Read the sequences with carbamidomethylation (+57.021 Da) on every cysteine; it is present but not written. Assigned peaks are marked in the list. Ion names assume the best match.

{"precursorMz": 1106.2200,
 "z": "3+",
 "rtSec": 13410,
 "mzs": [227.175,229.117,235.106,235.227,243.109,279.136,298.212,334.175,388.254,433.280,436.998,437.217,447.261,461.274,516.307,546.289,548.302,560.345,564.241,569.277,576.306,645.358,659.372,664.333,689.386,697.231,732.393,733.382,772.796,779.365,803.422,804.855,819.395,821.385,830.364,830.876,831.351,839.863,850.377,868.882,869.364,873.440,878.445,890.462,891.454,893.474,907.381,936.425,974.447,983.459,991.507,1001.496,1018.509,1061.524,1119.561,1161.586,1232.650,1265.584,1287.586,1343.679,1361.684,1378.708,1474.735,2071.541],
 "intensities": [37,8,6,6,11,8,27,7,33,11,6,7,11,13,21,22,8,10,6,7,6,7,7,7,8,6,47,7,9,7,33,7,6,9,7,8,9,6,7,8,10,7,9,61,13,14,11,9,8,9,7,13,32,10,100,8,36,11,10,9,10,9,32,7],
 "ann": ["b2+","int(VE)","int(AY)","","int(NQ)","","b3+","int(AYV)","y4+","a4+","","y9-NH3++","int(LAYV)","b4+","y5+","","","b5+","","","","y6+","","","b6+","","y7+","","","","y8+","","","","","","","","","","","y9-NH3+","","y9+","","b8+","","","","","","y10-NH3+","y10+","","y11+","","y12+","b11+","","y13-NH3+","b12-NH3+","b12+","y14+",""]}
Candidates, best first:
1. LLAYVEGFQEDLNTTFNQLTQSASEQGLAK at M+1, 90%
Modifications: none
Chemical formula: C146H227N37O51
Calculated mass: 3314.6307 Da
Protein match: Gem-associated protein 4 (GEMIN4, P57678)
Location: 515-544
Taxon: Homo sapiens
Measured neutral mass: 3315.638 Da (M+1 peak)
Residues the ladder does not order: G7-F8, Q9-D11, N13-F16, N17-Q18, G27-K30

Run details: The sample was obtained from Homo sapiens. The proteins were cleaved with trypsin. The experiment used HCD for fragmentation.